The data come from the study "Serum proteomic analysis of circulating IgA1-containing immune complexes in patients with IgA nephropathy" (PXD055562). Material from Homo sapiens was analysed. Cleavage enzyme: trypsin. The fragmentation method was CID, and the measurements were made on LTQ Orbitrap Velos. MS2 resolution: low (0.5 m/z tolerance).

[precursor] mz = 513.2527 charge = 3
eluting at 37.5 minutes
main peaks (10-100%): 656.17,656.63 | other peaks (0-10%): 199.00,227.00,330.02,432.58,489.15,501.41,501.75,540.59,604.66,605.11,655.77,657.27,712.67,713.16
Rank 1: LLCQCLGFGSGHFR (0.90)
PTMs: none
Mass error: +2.1 ppm
Intensity explained: 73%
Bond coverage: 3 of 13
From protein: Fibronectin (FN1, P02751)
Position in protein: 2322-2335
Order not shown by the fragments: Q4-R14
Labelled peaks: 199.00 is a2; 227.00 is b2; 604.66 is y11^2; 656.17 is y12^2; 712.67 is y13^2